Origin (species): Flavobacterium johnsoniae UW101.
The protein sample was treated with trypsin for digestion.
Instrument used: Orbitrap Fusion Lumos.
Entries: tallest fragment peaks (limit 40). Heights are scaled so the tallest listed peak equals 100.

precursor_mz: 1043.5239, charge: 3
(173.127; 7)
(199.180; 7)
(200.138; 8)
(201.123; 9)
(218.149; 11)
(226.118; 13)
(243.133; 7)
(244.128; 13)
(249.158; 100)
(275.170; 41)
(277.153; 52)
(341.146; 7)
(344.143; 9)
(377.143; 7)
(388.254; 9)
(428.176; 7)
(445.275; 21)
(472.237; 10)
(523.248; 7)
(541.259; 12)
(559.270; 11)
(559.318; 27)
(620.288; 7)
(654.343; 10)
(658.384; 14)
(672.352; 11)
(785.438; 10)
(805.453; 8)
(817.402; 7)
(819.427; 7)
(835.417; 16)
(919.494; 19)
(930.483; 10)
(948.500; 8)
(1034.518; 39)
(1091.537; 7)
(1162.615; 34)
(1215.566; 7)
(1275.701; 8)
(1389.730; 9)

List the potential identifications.
YILDDKSIIEEGDFTNLKDNFVNGIGAK
Confidence: 99%

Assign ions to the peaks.
mz,ion
200.138,y2-H2O
201.123,y2-NH3
218.149,y2
243.133,IE internal
244.128,DK internal
249.158,a2
275.170,y3
277.153,b2
344.143,LDD internal
377.143,DNF internal
388.254,y4
445.275,y5
472.237,LDDK internal
559.318,y6
620.288,b5
658.384,y7
805.453,y8
817.402,b7-H2O
819.427,y15²⁺
835.417,b7
919.494,y9
930.483,b8-H2O
948.500,b8
1034.518,y10
1162.615,y11
1275.701,y12
1389.730,y13

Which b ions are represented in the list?
b2, b5, b7 and b8.

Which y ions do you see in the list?
y2, y3, y4, y5, y6, y7, y8, y9, y10, y11, y12, y13 and y15.

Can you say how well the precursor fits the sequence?
The error is -6.9 ppm relative to the theoretical m/z of 1043.5311.

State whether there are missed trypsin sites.
missed=2; after K6 and K18.